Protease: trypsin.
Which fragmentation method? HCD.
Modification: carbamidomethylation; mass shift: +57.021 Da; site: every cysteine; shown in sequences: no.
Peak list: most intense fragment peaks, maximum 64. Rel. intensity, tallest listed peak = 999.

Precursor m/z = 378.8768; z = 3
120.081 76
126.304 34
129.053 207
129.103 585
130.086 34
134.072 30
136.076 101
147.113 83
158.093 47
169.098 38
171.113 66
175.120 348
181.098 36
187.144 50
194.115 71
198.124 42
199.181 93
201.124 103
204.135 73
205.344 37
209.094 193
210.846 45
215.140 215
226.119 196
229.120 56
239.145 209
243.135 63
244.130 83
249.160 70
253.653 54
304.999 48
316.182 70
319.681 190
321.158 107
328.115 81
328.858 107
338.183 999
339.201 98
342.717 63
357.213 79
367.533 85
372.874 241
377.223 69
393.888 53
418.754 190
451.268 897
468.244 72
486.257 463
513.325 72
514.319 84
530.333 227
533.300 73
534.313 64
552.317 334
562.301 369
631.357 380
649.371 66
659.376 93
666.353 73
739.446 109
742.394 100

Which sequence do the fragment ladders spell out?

The precursor at m/z 378.8768 with charge 3+ has a neutral mass of 1133.609 Da.

y series read C-terminus first; origin at water plus a proton (19.018):
y1 175.120: +156.102 = R
y2 338.183: +163.063 = Y
y3 451.268: +113.085 = L/I
y4 552.317: +101.049 = T
y5 649.371: +97.054 = P
Taking the last y ion from MH+ leaves 485.24 = a gap, not read here

b series, read from the N-terminus, beginning at a proton (1.007):
b2 244.130: +243.123 = possibly D + K, or R + S (order not shown)
b3 357.213: +113.083 = L/I
b4 486.257: +129.044 = E

What the steps support is {243.123}LEPTLYR; they leave the rest open. Leu and Ile weigh the same, so both are written L.

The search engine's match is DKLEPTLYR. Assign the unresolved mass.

243.123 Da is DK, whose residues add up to 243.122.
The peptide's calculated mass is 1133.608 Da.

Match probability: 0.99
Peak annotations: Imm-Y (136.076); y1-NH3 (158.093); y1 (175.120); int(TL-CO) (187.144); int(TL) (215.140); b2-H2O (226.119); int(LE) (243.135); b2 (244.130); y5-H2O 2+ (316.182); y2-NH3 (321.158); y2 (338.183); b3-H2O (339.201); b3 (357.213); precursor-H2O 3+ (372.874); y3 (451.268); b4-H2O (468.244); b4 (486.257); y4 (552.317); y5-H2O (631.357); y5 (649.371); b6-H2O (666.353)